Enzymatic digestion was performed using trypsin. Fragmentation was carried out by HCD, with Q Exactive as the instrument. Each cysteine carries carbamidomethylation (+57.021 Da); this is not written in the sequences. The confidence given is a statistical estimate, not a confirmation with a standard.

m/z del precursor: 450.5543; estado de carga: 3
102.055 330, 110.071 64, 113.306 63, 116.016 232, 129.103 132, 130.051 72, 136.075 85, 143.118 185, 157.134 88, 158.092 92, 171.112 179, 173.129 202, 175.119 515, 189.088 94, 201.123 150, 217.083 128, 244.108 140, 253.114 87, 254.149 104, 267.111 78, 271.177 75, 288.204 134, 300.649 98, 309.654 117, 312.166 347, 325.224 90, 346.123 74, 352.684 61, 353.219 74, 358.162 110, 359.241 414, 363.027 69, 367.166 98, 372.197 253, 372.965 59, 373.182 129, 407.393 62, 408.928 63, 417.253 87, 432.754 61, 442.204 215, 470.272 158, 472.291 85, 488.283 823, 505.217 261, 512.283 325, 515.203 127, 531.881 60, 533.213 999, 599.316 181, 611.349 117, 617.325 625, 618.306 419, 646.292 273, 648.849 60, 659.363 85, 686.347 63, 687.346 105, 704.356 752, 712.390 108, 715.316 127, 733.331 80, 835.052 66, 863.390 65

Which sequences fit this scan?
  ERSCISEEALR (firm, 99%)

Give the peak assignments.
102.055 a1 | 158.092 y1-NH3 | 173.129 internal-IS-CO | 175.119 y1 | 189.088 internal-SE-CO | 201.123 internal-IS | 217.083 internal-SE | 267.111 b4++ | 271.177 y2-NH3 | 288.204 y2 | 300.649 y5-NH3++ | 346.123 internal-SEE | 352.684 y6++ | 358.162 b6-H2O++ | 359.241 y3 | 367.166 b6++ | 373.182 b3 | 470.272 y4-H2O | 488.283 y4 | 505.217 a4 | 515.203 b4-H2O | 533.213 b4 | 599.316 y5-H2O | 617.325 y5 | 618.306 a5 | 646.292 b5 | 686.347 y6-H2O | 704.356 y6 | 715.316 b6-H2O | 733.331 b6